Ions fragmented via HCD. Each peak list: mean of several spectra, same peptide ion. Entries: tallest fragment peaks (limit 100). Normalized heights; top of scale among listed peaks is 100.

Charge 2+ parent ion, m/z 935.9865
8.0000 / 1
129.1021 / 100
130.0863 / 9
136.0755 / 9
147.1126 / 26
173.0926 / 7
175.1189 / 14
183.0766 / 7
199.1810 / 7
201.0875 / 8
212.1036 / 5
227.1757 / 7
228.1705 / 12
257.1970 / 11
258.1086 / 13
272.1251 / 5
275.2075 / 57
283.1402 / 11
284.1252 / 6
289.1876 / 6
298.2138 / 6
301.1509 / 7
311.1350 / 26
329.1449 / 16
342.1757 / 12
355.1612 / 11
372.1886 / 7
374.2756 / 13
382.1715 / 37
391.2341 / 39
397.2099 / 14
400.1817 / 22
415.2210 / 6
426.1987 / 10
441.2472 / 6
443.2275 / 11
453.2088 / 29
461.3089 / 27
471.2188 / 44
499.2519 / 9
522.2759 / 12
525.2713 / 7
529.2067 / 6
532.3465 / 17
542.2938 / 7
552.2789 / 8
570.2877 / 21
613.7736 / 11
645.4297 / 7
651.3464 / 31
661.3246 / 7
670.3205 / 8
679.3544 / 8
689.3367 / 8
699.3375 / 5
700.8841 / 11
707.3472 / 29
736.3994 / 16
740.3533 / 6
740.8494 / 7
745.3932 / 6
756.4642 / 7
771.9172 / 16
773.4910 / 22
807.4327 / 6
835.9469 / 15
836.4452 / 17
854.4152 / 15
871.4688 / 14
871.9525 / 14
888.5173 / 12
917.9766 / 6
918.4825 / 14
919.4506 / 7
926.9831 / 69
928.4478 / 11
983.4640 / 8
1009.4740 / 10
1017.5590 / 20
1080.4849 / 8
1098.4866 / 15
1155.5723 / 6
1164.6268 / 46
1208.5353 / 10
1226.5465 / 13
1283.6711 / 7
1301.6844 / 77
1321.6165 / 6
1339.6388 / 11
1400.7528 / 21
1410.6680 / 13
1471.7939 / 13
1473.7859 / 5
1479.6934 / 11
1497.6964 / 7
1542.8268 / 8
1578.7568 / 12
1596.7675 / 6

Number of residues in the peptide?
18 amino acid residues.

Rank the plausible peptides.
EAGAAAVHFEDQLASVKK - confident, 99%

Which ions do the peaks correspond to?
129.10 -> y1-18, 1301.68 -> y11, 926.98 -> prec-18(2+), 275.21 -> y2, 1164.63 -> y10, 471.22 -> b6, 382.17 -> b5-18, 651.35 -> y11(2+), 453.21 -> b6-18, 707.35 -> b8, 461.31 -> y4, 147.11 -> y1, 311.14 -> b4-18, 400.18 -> b5, 773.49 -> y7, 570.29 -> b7, 1400.75 -> y12, 1017.56 -> y9, 836.45 -> y16(2+) iso1, 532.35 -> y5, 329.14 -> b4, 771.92 -> y14(2+), 736.40 -> y13(2+), 854.42 -> b9, 1098.49 -> b11, 835.95 -> y16(2+), 871.47 -> y17(2+), 1410.67 -> b14, 258.11 -> b3, 374.28 -> y3, 1471.79 -> y13, 1226.55 -> b12, 228.17 -> internal-VK, 1578.76 -> b16-18, 888.52 -> y8, 613.77 -> b12(2+), 700.88 -> y12(2+), 1339.64 -> b13, 1479.69 -> b15-18, 257.20 -> y2-18, 443.23 -> a6, 1208.54 -> b12-18, 130.09 -> y1-17, 689.34 -> b8-18, 983.46 -> b10, 1542.83 -> y14, 1080.48 -> b11-18, 679.35 -> a8, 201.09 -> b2, 552.28 -> b7-18, 670.32 -> b13(2+), 542.29 -> a7, 183.08 -> b2-18, 372.19 -> a5, 1497.70 -> b15, 756.46 -> y7-17, 173.09 -> a2, 301.15 -> a4, 1283.67 -> y11-18, 740.85 -> b15-18(2+) iso1, 645.43 -> y6, 529.21 -> internal-HFED, 740.35 -> b15-18(2+), 1596.77 -> b16, 807.43 -> y15(2+), 1321.62 -> b13-18

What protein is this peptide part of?
Isocitrate lyase (aceA, P0A9G6), residues 177 to 194.

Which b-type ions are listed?
b2, b3, b4, b5, b6, b7, b8, b9, b10, b11, b12, b13, b14, b15 and b16.

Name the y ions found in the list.
y1, y2, y3, y4, y5, y6, y7, y8, y9, y10, y11, y12, y13, y14, y15, y16 and y17.